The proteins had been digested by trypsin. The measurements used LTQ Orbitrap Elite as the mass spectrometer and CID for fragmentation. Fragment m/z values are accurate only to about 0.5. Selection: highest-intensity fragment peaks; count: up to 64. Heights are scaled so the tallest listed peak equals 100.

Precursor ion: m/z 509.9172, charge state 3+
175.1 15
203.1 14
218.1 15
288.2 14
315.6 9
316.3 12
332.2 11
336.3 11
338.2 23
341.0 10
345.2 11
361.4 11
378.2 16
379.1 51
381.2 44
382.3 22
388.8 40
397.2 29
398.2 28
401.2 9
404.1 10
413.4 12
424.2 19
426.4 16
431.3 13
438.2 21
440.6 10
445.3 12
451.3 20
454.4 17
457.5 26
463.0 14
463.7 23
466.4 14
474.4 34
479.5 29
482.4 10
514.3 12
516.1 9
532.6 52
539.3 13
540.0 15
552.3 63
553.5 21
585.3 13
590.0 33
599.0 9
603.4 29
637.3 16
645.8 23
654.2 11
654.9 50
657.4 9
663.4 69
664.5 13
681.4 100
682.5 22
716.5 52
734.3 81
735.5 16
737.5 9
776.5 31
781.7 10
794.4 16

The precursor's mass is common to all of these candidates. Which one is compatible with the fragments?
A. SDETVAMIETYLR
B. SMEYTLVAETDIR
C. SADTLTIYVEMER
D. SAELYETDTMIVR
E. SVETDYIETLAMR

A (SDETVAMIETYLR).

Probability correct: 99%
Peak annotations: y1+ or a2+ = 175.1, b2+ = 203.1, y2+ = 288.2, b3+ = 332.2, b8++ = 424.2, y3+ = 451.3, b10++ or y9-H2O++ = 539.3, y4+ = 552.3, y4+ isotope = 553.5, b6-H2O+ = 585.3, y10++ = 599.0, b6+ = 603.4, y11++ = 663.4, y5+ = 681.4, y5+ isotope = 682.5, b7+ = 734.3, b7+ isotope = 735.5, y6+ = 794.4